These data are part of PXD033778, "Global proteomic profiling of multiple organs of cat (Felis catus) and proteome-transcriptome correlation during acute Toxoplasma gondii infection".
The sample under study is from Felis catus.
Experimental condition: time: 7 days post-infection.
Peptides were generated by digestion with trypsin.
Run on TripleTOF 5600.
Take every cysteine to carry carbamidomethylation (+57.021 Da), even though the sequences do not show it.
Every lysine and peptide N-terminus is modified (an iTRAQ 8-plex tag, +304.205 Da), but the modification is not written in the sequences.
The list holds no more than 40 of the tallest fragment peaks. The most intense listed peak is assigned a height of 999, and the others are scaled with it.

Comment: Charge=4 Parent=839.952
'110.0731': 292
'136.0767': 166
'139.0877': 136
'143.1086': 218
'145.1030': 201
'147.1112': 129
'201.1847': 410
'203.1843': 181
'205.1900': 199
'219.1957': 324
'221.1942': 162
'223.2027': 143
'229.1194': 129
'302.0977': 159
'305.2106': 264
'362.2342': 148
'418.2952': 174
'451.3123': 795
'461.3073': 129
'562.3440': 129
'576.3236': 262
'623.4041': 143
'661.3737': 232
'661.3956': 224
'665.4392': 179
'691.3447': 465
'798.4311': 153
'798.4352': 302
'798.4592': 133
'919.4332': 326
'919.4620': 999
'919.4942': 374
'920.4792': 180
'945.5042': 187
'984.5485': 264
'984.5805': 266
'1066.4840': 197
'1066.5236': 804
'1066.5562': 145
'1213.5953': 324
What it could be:
* GVDDLDFFIGDEAIEKPTYATK [highly likely]
Chemical formula: C132[13C]21H238N33[15N]3O47
Calculated monoisotopic mass: 3355.7956 Da
Matched intensity: 47%
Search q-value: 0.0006
Protein match: Actin related protein 3 (ACTR3, A0ABI7YX96)
Position in protein: 224-245
Residues the ladder does not order: L5-D6, I9-K16, P17-Y19, A20-T21
Assignments: 136.0767 -> immonium Y | 302.0977 -> int(GDE) | 305.2106 -> cleaved tag | 362.2342 -> b1 | 451.3123 -> y1 | 461.3073 -> b2 | 562.3440 -> int(EK) | 576.3236 -> b3 | 623.4041 -> y3 | 691.3447 -> b4 | 919.4620 -> b6 | 984.5805 -> y6 | 1066.5236 -> b7 | 1213.5953 -> b8